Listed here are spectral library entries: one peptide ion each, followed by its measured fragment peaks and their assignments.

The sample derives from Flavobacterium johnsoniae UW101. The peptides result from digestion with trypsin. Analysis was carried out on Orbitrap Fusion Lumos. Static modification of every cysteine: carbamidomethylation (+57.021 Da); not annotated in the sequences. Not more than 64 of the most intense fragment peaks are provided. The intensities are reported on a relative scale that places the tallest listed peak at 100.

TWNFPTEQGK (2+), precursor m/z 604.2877
110.070;30%
120.080;30% imm F
129.065;31%
129.101;43% y1-18
130.064;10%
130.085;9% y1-17
132.080;19%
136.075;31%
147.112;26% y1
158.092;8%
159.091;16% imm W
173.091;7%
175.118;36%
187.085;29%
187.143;7%
198.086;9%
199.107;11% internal PT
200.138;8%
201.122;10%
204.133;10% y2
213.086;7%
216.097;17%
234.122;15%
243.110;7%
246.155;25%
247.107;8%
260.138;84% a2
276.166;8%
284.102;8%
288.133;60% b2
301.128;11% internal WN
310.139;8% internal PTE-18
313.113;11%
315.164;11% y3-17
327.096;15%
328.148;9% internal PTE
332.192;19% y3
343.140;8%
344.122;30%
372.117;10%
389.144;19%
396.150;8%
402.175;13% b3
427.159;7%
441.171;19%
443.223;7% y4-18
445.170;13%
456.206;18% internal PTEQ
461.233;12% y4
472.181;7%
490.191;9%
558.231;7%
562.281;10% y5
569.198;8%
569.269;7%
570.181;13%
576.263;10%
586.220;9%
587.208;23%
641.322;12% y6-18
659.333;100% y6
806.399;28% y7
903.412;20% y8-17
920.442;43% y8
Confidence: 0.99